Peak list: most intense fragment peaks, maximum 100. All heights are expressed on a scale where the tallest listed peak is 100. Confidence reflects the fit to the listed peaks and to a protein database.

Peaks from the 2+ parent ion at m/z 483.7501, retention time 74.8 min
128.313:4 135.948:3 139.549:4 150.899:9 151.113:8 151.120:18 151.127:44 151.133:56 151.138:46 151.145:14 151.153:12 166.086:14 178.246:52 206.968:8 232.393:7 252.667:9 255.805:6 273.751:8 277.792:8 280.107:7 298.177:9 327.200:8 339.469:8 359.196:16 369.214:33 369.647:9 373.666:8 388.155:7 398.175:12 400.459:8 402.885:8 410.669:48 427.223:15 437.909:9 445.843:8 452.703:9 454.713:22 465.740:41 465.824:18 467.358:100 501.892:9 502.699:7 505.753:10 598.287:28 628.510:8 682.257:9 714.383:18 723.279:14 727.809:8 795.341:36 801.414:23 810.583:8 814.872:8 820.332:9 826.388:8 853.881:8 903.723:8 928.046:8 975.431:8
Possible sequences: {"SPLAPFTSF": "90%"}
Modifications: none
Theoretical neutral mass: 965.4858 Da
Matched intensity: 13%
Cleavages seen: 4 of 8
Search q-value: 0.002
Source protein: DNA repair protein RAD51 homolog 2 (RAD51B, O15315)
Protein positions: 325-333
Protein's organism: Homo sapiens
Precursor neutral mass: 965.486 Da
Residues whose order the peaks leave open: S1-L3, P5-T7
Peaks accounted for: b4 (369.214), y5 (598.287), b8 (801.414), b7 (714.383), y1 (166.086), b3 (298.177)

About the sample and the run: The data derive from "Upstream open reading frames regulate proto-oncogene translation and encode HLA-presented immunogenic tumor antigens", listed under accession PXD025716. This one is from Homo sapiens. Conditions of this sample: material: CD34-enriched hematopoietic progenitor cells from mobilized blood; clinical group: benign (no hematological malignancy); extract: HLA class I peptides (W6/32 immunoaffinity); method: nano-LC-MS/MS, Orbitrap Fusion Lumos, CID, positive. No enzymatic digestion preceded the measurement of these peptides. Fragmented using CID.